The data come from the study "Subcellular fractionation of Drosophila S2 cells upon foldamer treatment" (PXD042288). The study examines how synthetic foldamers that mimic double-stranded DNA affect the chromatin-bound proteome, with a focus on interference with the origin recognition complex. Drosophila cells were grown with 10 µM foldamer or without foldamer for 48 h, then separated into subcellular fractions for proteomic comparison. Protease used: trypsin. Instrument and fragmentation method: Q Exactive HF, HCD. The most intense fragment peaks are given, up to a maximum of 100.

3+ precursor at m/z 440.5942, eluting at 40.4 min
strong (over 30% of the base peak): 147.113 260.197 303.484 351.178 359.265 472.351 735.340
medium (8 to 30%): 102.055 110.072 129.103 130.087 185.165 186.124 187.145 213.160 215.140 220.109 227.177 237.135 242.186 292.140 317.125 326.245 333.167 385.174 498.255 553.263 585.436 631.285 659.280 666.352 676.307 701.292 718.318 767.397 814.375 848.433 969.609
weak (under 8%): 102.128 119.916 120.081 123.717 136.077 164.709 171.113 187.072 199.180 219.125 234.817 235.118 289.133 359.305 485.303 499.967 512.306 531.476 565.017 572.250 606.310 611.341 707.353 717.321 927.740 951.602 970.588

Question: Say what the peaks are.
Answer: immonium E at 102.055 | immonium H at 110.072 | y1-H2O at 129.103 | y1-NH3 at 130.087 | y1 at 147.113 | internal LV-CO at 185.165 | a2 at 186.124 | internal GE at 187.072 | internal IL-CO at 199.180 | internal LV at 213.160 | internal IL at 227.177 | internal HP at 235.118 | internal VH at 237.135 | y2-H2O at 242.186 | y2 at 260.197 | internal ILV at 326.245 | b3-H2O at 333.167 | b3 at 351.178 | y3 at 359.265 | internal PTGE at 385.174 | y4 at 472.351 | y9++ at 485.303 | internal PTGEI at 498.255 | y5 at 585.436 | b6 at 606.310 | internal PTGEIL at 611.341 | a7 at 707.353 | b7-NH3 at 718.318 | b7 at 735.340 | b8 at 848.433 | y9-H2O at 951.602 | y9 at 969.609

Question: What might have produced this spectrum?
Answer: NVHPTGEILVLK
Match probability: 99%